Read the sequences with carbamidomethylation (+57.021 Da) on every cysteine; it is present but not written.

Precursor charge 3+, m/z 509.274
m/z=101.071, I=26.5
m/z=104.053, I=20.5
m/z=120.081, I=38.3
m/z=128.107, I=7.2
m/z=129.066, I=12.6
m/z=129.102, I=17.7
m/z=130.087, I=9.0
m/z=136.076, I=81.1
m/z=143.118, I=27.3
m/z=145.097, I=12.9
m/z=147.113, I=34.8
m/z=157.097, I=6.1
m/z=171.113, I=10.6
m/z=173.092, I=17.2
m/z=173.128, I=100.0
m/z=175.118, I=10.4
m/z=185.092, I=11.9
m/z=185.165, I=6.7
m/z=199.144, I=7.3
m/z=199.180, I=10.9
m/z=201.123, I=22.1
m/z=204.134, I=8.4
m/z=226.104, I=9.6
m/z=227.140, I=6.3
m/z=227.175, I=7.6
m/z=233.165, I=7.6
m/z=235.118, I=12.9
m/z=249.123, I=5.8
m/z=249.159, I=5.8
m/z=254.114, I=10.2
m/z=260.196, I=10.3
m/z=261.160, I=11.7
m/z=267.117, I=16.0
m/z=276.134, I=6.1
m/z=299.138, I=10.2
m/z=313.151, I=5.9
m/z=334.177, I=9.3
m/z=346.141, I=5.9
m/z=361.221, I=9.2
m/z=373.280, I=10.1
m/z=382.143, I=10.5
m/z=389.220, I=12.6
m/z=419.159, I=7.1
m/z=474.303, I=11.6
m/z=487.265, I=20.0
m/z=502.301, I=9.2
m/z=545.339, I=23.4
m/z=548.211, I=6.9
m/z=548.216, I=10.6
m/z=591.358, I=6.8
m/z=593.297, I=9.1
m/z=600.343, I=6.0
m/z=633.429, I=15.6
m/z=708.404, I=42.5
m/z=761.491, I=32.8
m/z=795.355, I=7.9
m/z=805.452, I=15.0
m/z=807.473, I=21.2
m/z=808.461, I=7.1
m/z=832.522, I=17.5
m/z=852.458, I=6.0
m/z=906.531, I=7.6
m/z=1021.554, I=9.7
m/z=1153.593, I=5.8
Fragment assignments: [(147.113, "y1 +K"), (260.196, "y2 +I"), (373.280, "y3 +L"), (633.429, "y5 +FI"), (761.491, "y7 +GA"), (832.522, "y8 +A"), (382.143, "b3 +MYS"), (129.102, "y1-H2O"), (130.087, "y1-NH3"), (548.216, "b5-H2O"), (267.117, "a2"), (276.134, "int GAF"), (313.151, "int PSQ"), (389.220, "int GAFI"), (101.071, "imm Q"), (104.053, "imm M"), (120.081, "imm F"), (136.076, "imm Y")]
Best candidate: MYSPSQAGAFILIK
Certainty: 99%
Runners-up: nothing close
Mods: none
Chemical formula: C71H112N16O19S
Monoisotopic mass: 1524.8010 Da
Share of listed intensity explained: 38%
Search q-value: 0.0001
Organism: Danio rerio
Measured neutral mass: 1524.800 Da
Order not shown by the fragments: M1-S3, P4-Q6, G8-A9, F10-I11

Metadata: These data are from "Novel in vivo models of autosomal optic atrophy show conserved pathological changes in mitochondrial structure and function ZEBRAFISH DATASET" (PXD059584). The biological material was derived from Danio rerio. Sample details: material: larval heads. Protein cleavage by trypsin. Spectra were acquired on Q Exactive. Processing: isotope clusters collapsed and converted to charge 1; other peaks left as measured.